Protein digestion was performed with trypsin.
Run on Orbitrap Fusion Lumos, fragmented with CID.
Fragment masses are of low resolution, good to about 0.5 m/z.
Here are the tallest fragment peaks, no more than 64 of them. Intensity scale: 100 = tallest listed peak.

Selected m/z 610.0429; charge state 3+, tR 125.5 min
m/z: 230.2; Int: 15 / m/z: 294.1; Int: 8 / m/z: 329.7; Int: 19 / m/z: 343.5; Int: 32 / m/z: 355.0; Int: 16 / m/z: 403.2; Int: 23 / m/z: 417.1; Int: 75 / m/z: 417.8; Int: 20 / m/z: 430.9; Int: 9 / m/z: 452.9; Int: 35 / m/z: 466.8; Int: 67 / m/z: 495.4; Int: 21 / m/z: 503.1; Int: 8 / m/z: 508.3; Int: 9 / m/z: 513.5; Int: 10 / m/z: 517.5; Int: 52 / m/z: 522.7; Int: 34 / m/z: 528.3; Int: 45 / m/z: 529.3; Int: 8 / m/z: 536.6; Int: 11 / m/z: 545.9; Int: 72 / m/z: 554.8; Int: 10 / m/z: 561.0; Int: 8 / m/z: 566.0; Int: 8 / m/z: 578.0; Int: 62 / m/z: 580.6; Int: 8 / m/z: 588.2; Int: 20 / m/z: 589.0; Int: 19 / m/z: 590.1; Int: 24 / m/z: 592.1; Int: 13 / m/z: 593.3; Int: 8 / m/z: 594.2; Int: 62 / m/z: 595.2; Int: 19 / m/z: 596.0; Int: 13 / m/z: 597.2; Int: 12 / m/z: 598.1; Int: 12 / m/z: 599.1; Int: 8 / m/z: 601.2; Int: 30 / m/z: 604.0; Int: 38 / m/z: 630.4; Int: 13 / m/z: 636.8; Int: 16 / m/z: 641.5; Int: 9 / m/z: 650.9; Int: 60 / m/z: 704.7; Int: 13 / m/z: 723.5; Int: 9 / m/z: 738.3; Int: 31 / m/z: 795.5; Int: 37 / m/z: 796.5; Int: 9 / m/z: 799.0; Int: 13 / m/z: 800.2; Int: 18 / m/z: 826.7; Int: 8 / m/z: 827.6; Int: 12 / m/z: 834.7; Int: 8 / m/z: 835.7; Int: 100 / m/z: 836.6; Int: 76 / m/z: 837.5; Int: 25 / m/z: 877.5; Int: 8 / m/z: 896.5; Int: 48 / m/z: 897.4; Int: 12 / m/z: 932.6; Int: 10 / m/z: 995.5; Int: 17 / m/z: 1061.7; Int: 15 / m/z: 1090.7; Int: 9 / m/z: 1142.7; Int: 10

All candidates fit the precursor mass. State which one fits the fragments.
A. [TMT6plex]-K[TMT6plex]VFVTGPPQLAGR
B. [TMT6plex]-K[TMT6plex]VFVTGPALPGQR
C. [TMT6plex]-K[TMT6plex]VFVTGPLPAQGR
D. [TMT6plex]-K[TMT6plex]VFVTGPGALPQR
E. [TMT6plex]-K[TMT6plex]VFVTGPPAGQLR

C fits best. In terms of matched b and y ions, the counts are 17 for A, 17 for B, 20 for C, 17 for D and 16 for E.

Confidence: 99%
Fragment annotation: 294.1 = b1(2+) | 417.1 = b3(2+) | 466.8 = b4(2+) | 517.5 = b5(2+) | 528.3 = y5 | 529.3 = y5+i | 545.9 = b6(2+) | 594.2 = b7(2+) | 604.0 = prec-18(3+) | 641.5 = y6 | 650.9 = b8(2+) | 738.3 = y7 | 795.5 = y8 | 796.5 = y8+i | 799.0 = b11(2+) | 827.6 = b12(2+) | 896.5 = y9 | 897.4 = y9+i | 932.6 = b4 | 995.5 = y10 | 1090.7 = b6 | 1142.7 = y11